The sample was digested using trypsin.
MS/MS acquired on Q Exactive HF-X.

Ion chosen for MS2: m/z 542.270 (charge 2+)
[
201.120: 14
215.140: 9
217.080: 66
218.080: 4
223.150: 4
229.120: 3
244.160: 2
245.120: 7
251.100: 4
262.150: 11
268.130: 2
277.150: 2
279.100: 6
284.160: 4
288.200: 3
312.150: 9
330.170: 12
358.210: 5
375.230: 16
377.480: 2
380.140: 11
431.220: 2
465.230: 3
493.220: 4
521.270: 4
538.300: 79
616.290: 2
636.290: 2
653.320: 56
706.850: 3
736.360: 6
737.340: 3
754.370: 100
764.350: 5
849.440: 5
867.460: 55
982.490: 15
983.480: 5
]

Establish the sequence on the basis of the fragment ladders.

Neutral precursor mass: 1082.525 Da, from m/z 542.270 at charge 2+.

y ions in order from the C-terminus, measured from water plus a proton (19.018):
y2 262.150: +243.132 = a gap (could be D + K, or R + S, in either order)
y3 375.230: +113.080 = L/I
y4 538.300: +163.070 = Y
y5 653.320: +115.020 = D
y6 754.370: +101.050 = T
y7 867.460: +113.090 = L/I
y8 982.490: +115.030 = D
Last y ion to whole peptide (MH+): 101.04 = T

We read the b series from the N-terminus, starting from a proton (1.007):
b2 217.080: +216.073 = a gap (could be D + T, or E + S, in either order)
b3 330.170: +113.090 = L/I
b4 431.220: +101.050 = T

Combined: TDLTDYL[243.132 Da]. These steps give only the mass of each gap. Leu and Ile weigh the same, so both are written L.

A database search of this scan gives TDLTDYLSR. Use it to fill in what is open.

SR accounts for the 243.132 gap (calc. 243.133).
The whole peptide comes to 1082.524 Da, against 1082.525 measured.

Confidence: confident, 99%
Peak identities: y2+ 262.150 | y3+ 375.230 | y4+ 538.300 | y5+ 653.320 | y6+ 754.370 | y7+ 867.460 | y8+ 982.490 | b2+ 217.080 | b3+ 330.170 | b4+ 431.220 | y2-NH3+ 245.120 | y3-NH3+ 358.210 | y4-NH3+ 521.270 | y5-NH3+ 636.290 | y6-H2O+ 736.360 | y6-NH3+ 737.340 | y7-H2O+ 849.440 | b3-H2O+ 312.150 | internal-LT 215.140 | internal-DL 229.120 | internal-DY 279.100